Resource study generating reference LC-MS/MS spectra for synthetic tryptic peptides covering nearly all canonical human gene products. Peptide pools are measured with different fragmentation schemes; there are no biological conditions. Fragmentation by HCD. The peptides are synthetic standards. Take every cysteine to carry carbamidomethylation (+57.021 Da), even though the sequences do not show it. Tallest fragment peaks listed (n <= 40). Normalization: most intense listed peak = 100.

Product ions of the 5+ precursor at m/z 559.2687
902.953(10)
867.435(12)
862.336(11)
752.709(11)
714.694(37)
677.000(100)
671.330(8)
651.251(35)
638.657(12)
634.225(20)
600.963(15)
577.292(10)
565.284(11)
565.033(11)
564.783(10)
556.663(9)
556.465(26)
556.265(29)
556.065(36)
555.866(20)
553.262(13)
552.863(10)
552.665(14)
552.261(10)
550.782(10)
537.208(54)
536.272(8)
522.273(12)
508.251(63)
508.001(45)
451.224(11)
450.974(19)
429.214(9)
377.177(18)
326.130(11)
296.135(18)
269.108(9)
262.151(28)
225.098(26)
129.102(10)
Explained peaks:
* 262.151 = y2+
* 377.177 = y3+
* 537.208 = y4+
* 269.108 = y4++
* 651.251 = y5+
* 326.130 = y5++
* 225.098 = b2+
* 296.135 = b3+
* 600.963 = b17+++
* 638.657 = b18+++
* 677.000 = b19+++
* 714.694 = b20+++
* 752.709 = b21+++
* 634.225 = y5-NH3+
* 862.336 = y7-NH3+
* 555.866 = precursor-NH3^5
* 556.065 = precursor-NH3^5 iso1
* 556.265 = precursor-NH3^5 iso2
* 556.465 = precursor-NH3^5 iso3
Interpretation: SHAPQSRSSLNAKPHDSLDLNCDSR
How sure: 0.90
Modified residues: only the fixed ones; Calculated mass: 2791.3056 Da; Precursor mass error: +0.5 ppm; Neutral mass: 2791.307 Da